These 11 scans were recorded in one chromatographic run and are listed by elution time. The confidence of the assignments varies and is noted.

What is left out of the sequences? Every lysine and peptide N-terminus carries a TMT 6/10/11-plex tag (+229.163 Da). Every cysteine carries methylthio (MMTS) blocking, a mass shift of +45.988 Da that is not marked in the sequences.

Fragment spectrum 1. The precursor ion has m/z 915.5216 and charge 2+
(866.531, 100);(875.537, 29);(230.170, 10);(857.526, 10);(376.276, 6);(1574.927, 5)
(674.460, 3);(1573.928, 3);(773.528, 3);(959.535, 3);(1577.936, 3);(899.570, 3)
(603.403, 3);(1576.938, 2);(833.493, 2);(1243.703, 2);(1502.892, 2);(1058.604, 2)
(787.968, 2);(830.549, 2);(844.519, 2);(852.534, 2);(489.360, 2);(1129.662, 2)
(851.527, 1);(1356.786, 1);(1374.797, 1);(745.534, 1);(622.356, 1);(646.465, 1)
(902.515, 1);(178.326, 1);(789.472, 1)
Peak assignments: [(376.28, "y1"), (489.36, "y2"), (603.40, "y3"), (833.49, "y5"), (674.46, "b2"), (773.53, "b3"), (830.55, "b4"), (902.52, "y6-H3PO4"), (959.54, "y7-H3PO4"), (1058.60, "y8-H3PO4"), (899.57, "b5-H3PO4"), (1129.66, "b7-H3PO4"), (1243.70, "b8-H3PO4"), (622.36, "b8-H3PO4++"), (1356.79, "b9-H3PO4"), (646.47, "a2"), (745.53, "a3"), (866.53, "prec-H3PO4++"), (230.17, "whole tag")]
Interpretation: SKVGS[Phospho]TENIK
Certainty: 98%
Theoretical neutral mass: 1829.0268 Da | From protein: Microtubule-associated protein 4 (Map4, P27546) | Position in protein: 910-919 | Residues the ladder does not order: S1-K2, T6-E7

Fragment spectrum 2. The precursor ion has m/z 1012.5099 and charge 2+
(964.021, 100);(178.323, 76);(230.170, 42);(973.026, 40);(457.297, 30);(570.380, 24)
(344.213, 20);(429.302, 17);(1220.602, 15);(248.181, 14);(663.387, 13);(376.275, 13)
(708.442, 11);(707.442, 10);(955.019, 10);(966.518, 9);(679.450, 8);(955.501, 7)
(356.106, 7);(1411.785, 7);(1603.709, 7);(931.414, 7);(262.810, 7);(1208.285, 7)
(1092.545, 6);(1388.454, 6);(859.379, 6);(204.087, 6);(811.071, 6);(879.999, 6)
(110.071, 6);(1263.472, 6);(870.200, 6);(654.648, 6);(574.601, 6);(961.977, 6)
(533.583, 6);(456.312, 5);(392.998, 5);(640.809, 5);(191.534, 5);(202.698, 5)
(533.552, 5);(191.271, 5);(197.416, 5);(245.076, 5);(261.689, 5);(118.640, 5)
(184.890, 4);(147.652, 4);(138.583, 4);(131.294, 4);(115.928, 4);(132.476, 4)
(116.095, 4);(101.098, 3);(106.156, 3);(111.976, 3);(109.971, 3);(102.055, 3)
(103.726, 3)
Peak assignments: [(376.28, "y1"), (663.39, "y4"), (344.21, "b1"), (457.30, "b2"), (570.38, "b3"), (707.44, "b4"), (966.52, "b7"), (429.30, "a2"), (102.06, "immonium E"), (110.07, "immonium H"), (230.17, "whole tag")]
Interpretation: NIIHGSDS[Phospho]VESAEK
Certainty: 90%
Alternatives: NIIHGS[Phospho]DSVESAEK (confidence 5%)
Too few site-determining ions to place the modification firmly.
Theoretical neutral mass: 2023.0029 Da | Residues the ladder does not order: G5-D7, S8-E10, S11-E13

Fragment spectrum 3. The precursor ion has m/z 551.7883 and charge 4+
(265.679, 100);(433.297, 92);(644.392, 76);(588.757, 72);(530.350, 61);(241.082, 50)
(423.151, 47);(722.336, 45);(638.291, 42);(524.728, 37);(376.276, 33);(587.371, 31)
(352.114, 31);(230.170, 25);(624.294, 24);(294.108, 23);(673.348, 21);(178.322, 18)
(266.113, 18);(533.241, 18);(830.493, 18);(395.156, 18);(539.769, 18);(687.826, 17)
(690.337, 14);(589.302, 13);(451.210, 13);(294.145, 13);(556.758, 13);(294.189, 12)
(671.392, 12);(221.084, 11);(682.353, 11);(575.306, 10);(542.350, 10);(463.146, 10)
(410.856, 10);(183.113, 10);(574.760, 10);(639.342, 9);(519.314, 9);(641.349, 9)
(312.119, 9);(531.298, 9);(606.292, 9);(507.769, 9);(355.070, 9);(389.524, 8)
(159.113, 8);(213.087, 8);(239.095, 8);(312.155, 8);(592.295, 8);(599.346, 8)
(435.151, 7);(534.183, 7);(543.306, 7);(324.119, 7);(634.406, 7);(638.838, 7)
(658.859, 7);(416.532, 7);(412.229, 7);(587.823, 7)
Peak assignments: [(376.28, "y1"), (433.30, "y2"), (530.35, "y3"), (265.68, "y3++"), (587.37, "y4"), (294.19, "y4++"), (644.39, "y5"), (830.49, "y7"), (451.21, "b6++"), (524.73, "b7++"), (588.76, "b8++"), (638.29, "b9++"), (687.83, "b10++"), (599.35, "b4-H3PO4"), (539.77, "b8-H3PO4++"), (589.30, "b9-H3PO4++"), (638.84, "b10-H3PO4++"), (682.35, "b11-H3PO4++"), (722.34, "b11-H2O++"), (230.17, "whole tag"), (639.34, "b10-H3PO4++ iso1")]
Interpretation: SRGS[Phospho]FGM[Oxidation]QVVSVGGPGK
Certainty: 65%
Alternatives: S[Phospho]RGSFGM[Oxidation]QVVSVGGPGK (confidence 35%)
Too few site-determining ions to place the modification firmly.
From protein: Constitutive coactivator of PPAR-gamma-like protein 2 (Fam120c, Q8C3F2) | Position in protein: 971-987

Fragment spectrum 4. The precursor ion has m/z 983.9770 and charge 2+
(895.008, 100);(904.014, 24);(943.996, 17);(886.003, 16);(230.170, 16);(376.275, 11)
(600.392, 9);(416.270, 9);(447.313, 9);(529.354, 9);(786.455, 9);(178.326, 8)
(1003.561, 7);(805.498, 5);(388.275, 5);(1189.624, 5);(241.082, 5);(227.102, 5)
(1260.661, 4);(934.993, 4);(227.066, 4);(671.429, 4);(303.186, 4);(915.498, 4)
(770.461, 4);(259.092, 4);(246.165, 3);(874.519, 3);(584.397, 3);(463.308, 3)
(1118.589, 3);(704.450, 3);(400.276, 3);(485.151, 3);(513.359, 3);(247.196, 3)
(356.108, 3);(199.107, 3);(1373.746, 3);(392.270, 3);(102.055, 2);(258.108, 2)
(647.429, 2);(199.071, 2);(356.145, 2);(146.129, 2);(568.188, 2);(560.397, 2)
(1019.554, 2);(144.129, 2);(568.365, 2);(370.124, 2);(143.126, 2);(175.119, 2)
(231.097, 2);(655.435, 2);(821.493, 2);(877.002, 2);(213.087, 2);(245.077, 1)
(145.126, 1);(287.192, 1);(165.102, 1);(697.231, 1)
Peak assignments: [(376.28, "y1"), (447.31, "y2"), (287.19, "b1"), (400.28, "b2"), (513.36, "b3"), (584.40, "b4"), (655.44, "b5"), (770.46, "b6"), (102.06, "immonium E"), (230.17, "whole tag")]
Interpretation: GILAADES[Phospho]VGS[Phospho]MAK
Certainty: 90%
Theoretical neutral mass: 1965.9289 Da | From protein: Fructose-bisphosphate aldolase C (Aldoc, P05063) | Position in protein: 29-42 | Residues the ladder does not order: E7-M12

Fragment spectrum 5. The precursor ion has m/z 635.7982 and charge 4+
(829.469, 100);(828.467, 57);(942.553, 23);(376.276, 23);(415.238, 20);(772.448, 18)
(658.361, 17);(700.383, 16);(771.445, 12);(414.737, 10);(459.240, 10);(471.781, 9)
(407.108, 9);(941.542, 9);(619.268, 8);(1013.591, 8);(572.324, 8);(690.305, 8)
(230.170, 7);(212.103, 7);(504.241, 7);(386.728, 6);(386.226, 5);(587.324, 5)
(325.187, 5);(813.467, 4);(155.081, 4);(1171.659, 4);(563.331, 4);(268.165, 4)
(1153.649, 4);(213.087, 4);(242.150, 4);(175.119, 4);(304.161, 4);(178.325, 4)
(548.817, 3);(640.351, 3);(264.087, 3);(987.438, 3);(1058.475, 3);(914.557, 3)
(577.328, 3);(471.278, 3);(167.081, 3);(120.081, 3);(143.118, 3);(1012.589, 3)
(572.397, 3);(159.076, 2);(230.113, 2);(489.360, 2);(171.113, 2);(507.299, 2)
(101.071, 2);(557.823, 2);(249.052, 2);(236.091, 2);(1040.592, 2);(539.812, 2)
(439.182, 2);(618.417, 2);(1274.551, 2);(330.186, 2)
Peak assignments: [(175.12, "y1"), (304.16, "y2"), (504.24, "y4"), (619.27, "y5"), (690.31, "y6"), (459.24, "b2"), (572.32, "b3"), (700.38, "b4"), (813.47, "b5"), (1040.59, "b7"), (987.44, "y9-H3PO4"), (1058.48, "y10-H3PO4"), (1274.55, "y12-H3PO4"), (101.07, "immonium Q"), (230.17, "whole tag")]
Interpretation: NDLQLQVQSEADS[Phospho]LADAEER
Certainty: 90%
Alternatives: NDLQLQVQS[Phospho]EADSLADAEER (confidence 10%)
Too few site-determining ions to place the modification firmly.
Theoretical neutral mass: 2539.1642 Da | Residues the ladder does not order: N1-D2, Q6-V7, Q8-L14, A17-E18

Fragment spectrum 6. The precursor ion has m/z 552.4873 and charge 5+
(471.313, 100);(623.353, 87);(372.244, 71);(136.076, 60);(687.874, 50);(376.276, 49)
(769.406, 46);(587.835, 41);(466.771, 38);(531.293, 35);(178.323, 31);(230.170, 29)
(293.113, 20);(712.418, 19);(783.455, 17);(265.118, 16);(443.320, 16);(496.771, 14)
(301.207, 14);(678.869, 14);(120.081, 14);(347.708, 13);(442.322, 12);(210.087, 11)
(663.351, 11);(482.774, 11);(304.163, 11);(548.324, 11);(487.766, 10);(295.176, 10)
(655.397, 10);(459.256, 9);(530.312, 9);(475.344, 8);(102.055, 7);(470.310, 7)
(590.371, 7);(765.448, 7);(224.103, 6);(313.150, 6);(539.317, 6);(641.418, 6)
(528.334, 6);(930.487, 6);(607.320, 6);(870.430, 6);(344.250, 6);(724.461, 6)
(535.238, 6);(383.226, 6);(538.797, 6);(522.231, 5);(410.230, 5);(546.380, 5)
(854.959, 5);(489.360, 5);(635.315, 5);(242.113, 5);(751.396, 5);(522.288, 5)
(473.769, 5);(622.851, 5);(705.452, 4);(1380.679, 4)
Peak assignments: [(376.28, "y1"), (548.32, "y3"), (663.35, "y4"), (410.23, "y5++"), (466.77, "y6++"), (531.29, "y7++"), (587.84, "y8++"), (623.35, "y9++"), (687.87, "y10++"), (769.41, "y11++"), (301.21, "b1"), (372.24, "b2"), (471.31, "b3"), (655.40, "b5"), (712.42, "b6"), (783.46, "b7"), (530.31, "y3-H2O"), (522.29, "y7-H2O++"), (678.87, "y10-H2O++"), (765.45, "b7-H2O"), (344.25, "a2"), (443.32, "a3"), (224.10, "PSG-H2O internal"), (242.11, "PSG internal"), (265.12, "YE-CO internal"), (293.11, "YE internal"), (313.15, "PSGA internal"), (102.06, "immonium E"), (136.08, "immonium Y"), (230.17, "whole tag")]
Interpretation: AAVPSGAS[Phospho]TGIYEALELRDGDK
Certainty: 55%
Alternatives: AAVPSGAST[Phospho]GIYEALELRDGDK (confidence 45%)
Too few site-determining ions to place the modification firmly.

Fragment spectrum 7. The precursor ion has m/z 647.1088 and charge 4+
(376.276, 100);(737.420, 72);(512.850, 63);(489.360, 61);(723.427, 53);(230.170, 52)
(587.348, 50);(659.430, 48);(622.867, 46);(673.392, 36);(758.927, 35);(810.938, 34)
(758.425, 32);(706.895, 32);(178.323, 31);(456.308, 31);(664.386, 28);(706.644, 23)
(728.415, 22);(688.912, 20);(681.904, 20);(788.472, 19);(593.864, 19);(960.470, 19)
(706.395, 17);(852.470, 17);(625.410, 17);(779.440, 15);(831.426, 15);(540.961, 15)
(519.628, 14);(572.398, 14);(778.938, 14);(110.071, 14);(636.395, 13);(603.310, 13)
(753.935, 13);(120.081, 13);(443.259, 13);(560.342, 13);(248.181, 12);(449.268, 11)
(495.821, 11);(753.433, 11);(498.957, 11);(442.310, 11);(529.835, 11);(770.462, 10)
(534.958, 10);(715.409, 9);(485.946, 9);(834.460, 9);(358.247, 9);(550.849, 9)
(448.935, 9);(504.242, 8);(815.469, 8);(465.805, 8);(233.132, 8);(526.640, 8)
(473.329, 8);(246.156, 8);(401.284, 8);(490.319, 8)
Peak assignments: [(376.28, "y1"), (489.36, "y2"), (636.40, "y3"), (723.43, "y4"), (852.47, "y5"), (358.25, "b3++"), (456.31, "b5++"), (512.85, "b6++"), (587.35, "b7++"), (622.87, "b8++"), (673.39, "b9++"), (737.42, "b10++"), (810.94, "b11++"), (572.40, "y3-CH4SO"), (659.43, "y4-CH4SO"), (706.40, "y4-NH3"), (788.47, "y5-CH4SO"), (834.46, "y5-H2O"), (664.39, "b9-H2O++"), (728.42, "b10-H2O++"), (230.17, "whole tag")]
Interpretation: AGKPVICATQM[Oxidation]LESM[Oxidation]IK
Certainty: 99%
Theoretical neutral mass: 2584.4069 Da | From protein: Pyruvate kinase PKM (Pkm, P52480) | Position in protein: 320-336 | Residues the ladder does not order: A1-K3, P4-V5

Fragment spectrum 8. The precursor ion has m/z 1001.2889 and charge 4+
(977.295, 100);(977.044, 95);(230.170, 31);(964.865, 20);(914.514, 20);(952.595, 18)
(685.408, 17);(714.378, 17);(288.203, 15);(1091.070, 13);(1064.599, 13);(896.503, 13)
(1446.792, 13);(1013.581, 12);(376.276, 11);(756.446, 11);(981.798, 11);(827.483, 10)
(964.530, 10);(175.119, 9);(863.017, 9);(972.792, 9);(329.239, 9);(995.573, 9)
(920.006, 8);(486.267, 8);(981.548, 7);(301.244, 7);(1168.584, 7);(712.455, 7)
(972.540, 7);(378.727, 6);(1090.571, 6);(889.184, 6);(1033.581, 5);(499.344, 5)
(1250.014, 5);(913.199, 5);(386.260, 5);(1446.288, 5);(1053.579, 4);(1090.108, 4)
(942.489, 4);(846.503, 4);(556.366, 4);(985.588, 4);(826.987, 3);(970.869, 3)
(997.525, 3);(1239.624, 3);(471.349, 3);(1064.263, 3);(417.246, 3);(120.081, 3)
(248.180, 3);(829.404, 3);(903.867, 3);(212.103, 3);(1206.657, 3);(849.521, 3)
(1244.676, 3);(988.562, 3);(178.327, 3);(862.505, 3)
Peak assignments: [(175.12, "y1"), (288.20, "y2"), (417.25, "y3"), (329.24, "b1"), (386.26, "b2"), (499.34, "b3"), (556.37, "b4"), (685.41, "b5"), (756.45, "b6"), (827.48, "b7"), (914.51, "b8"), (1013.58, "b9"), (863.02, "b14++"), (1033.58, "b17++"), (889.18, "b20+++"), (1064.26, "b25+++"), (486.27, "y4-H3PO4"), (714.38, "y6-H3PO4"), (829.40, "y7-H3PO4"), (942.49, "y8-H3PO4"), (1239.62, "y11-H3PO4"), (920.01, "y14-H3PO4++"), (1090.57, "y17-H3PO4++"), (1446.29, "y22-H3PO4++"), (896.50, "b8-H2O"), (995.57, "b9-H2O"), (301.24, "a1"), (471.35, "a3"), (985.59, "a9"), (712.46, "PGTVK internal"), (230.17, "whole tag"), (1091.07, "y17-H3PO4++ iso1"), (1446.79, "y22-H3PO4++ iso1")]
Interpretation: VGLGEAASVPGTVKPEDKLEAPELDLDS[Phospho]ELR
Certainty: 99%
Theoretical neutral mass: 4001.1218 Da | From protein: Titin (Ttn, A2ASS6) | Position in protein: 25790-25820 | Residues the ladder does not order: P10-K14, P15-D17, K18-E20, A21-D25, L26-S28

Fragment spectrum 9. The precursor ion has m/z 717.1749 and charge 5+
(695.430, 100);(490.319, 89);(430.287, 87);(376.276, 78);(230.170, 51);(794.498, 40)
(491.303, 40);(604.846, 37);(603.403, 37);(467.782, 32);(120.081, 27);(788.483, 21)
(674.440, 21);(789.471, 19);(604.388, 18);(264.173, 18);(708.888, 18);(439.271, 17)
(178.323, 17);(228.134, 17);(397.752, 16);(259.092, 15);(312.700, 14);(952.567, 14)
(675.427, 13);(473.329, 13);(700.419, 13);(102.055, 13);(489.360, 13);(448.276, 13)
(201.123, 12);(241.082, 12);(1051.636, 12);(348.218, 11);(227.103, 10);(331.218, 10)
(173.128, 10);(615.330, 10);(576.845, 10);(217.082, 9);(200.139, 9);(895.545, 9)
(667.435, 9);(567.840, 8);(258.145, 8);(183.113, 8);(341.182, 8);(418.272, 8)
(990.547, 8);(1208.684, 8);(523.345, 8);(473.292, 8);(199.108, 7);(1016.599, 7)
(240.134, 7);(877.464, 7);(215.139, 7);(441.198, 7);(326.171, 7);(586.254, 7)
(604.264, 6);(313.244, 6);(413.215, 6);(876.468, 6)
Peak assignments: [(376.28, "y1"), (490.32, "y2"), (603.40, "y3"), (674.44, "y4"), (788.48, "y5"), (331.22, "b1"), (430.29, "b2"), (695.43, "b5"), (794.50, "b6"), (895.55, "b7"), (952.57, "b8"), (1051.64, "b9"), (473.29, "y2-NH3"), (667.44, "a5"), (173.13, "VT-CO internal"), (183.11, "VT-H2O internal"), (200.14, "IN-CO internal"), (201.12, "VT internal"), (217.08, "SE internal"), (228.13, "IN internal"), (240.13, "VTG-H2O internal"), (241.08, "EE-H2O internal"), (258.15, "VTG internal"), (259.09, "EE internal"), (413.22, "NLNA internal"), (102.06, "immonium E"), (120.08, "immonium F"), (230.17, "whole tag")]
Interpretation: TVPPAVTGVT[Phospho]FLSGGQSEEEASINLNAINK
Certainty: 30%
Alternatives: TVPPAVTGVTFLS[Phospho]GGQSEEEASINLNAINK (confidence 20%); TVPPAVTGVTFLSGGQS[Phospho]EEEASINLNAINK (confidence 20%); TVPPAVTGVTFLSGGQSEEEAS[Phospho]INLNAINK (confidence 15%)
Too few site-determining ions to place the modification firmly.
From protein: Fructose-bisphosphate aldolase A (Aldoa, P05064) | Position in protein: 260-289

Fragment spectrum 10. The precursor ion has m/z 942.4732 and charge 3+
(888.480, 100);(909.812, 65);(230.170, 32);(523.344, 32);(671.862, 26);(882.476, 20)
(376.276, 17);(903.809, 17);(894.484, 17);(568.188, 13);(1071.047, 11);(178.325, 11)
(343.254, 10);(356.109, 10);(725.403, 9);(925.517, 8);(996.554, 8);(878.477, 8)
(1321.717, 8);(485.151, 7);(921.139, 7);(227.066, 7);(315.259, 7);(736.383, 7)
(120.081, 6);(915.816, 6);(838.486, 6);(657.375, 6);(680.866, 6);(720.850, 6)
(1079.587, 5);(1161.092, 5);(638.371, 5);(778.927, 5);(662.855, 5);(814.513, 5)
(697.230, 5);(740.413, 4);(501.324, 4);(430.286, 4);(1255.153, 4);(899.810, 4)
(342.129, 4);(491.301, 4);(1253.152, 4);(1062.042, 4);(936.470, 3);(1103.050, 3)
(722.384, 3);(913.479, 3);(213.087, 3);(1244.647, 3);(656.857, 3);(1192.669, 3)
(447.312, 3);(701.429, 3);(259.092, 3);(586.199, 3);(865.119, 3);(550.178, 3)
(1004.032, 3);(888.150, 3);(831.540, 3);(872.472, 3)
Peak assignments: [(376.28, "y1"), (523.34, "y2"), (638.37, "y3"), (725.40, "y4"), (838.49, "y5"), (925.52, "y6"), (996.55, "y7"), (343.25, "b1"), (430.29, "b2"), (501.32, "b3"), (720.85, "b11++"), (1079.59, "y8-CH4SO"), (1192.67, "y9-CH4SO"), (1321.72, "y10-CH4SO"), (657.38, "b5-H3PO4"), (671.86, "b11-H3PO4++"), (736.38, "b12-H3PO4++"), (1103.05, "b19-H3PO4++"), (315.26, "a1"), (909.81, "prec-H3PO4+++"), (921.14, "prec-CH4SO+++"), (936.47, "prec-H2O+++"), (120.08, "immonium F"), (230.17, "whole tag")]
Interpretation: ISASS[Phospho]ATRELDELM[Oxidation]ASLSDFK
Certainty: 45%
Alternatives: ISAS[Phospho]SATRELDELM[Oxidation]ASLSDFK (confidence 40%); ISASSAT[Phospho]RELDELM[Oxidation]ASLSDFK (confidence 15%)
Too few site-determining ions to place the modification firmly.
From protein: Paxillin (Pxn, Q8VI36) | Position in protein: 257-277

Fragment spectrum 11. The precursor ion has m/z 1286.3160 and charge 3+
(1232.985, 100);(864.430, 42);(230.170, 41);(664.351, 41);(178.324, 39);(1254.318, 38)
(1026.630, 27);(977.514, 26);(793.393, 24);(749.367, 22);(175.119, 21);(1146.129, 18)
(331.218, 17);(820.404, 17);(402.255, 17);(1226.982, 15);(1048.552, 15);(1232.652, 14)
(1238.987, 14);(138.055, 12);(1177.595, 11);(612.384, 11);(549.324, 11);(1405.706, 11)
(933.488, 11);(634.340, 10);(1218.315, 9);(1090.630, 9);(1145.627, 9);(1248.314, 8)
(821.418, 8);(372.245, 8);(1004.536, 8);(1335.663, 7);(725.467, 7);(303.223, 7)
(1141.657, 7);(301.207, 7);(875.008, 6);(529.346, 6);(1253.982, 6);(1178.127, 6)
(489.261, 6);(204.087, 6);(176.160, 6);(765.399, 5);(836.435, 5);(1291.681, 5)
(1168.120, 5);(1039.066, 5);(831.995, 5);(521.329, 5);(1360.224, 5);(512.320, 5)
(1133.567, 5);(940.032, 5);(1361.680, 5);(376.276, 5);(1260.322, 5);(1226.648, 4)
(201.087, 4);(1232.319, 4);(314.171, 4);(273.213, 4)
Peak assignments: [(175.12, "y1"), (529.35, "y4"), (1090.63, "y9"), (331.22, "b1"), (402.26, "b2"), (549.32, "b3"), (664.35, "b4"), (793.39, "b5"), (864.43, "b6"), (977.51, "b7"), (1048.55, "b8"), (1177.60, "b9"), (1405.71, "b11"), (512.32, "y4-NH3"), (612.38, "y5-CH4SO"), (725.47, "y6-CH4SO"), (1026.63, "y9-CH4SO"), (1141.66, "y10-CH4SO"), (1291.68, "y20-H3PO4++"), (303.22, "a1"), (521.33, "a3"), (765.40, "a5"), (836.44, "a6"), (314.17, "EAI internal"), (230.17, "whole tag")]
Interpretation: TAFDEAIAELDTLSEES[Phospho]YKDSTLIM[Oxidation]QLLR
Certainty: 30%
Alternatives: TAFDEAIAELDTLS[Phospho]EESYKDSTLIM[Oxidation]QLLR (confidence 25%); TAFDEAIAELDT[Phospho]LSEESYKDSTLIM[Oxidation]QLLR (confidence 15%); TAFDEAIAELDTLSEESY[Phospho]KDSTLIM[Oxidation]QLLR (confidence 15%)
Too few site-determining ions to place the modification firmly.
From protein: 14-3-3 protein zeta/delta (Ywhaz, P63101) | Position in protein: 194-222

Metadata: The sample was sourced from Mus musculus. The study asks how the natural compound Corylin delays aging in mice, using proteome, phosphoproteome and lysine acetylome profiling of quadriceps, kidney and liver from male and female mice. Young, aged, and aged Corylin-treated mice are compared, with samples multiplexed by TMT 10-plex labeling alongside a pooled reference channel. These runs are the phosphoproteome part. Sample conditions: strain: C57BL/6J; material: quadriceps muscle; extract: TiO2 phosphopeptide enrichment (acetyl-lysine flow-through); sex: male; mixed groups: young, aged, aged + Corylin, pooled reference. enzyme=trypsin. Measured on Orbitrap Fusion Lumos.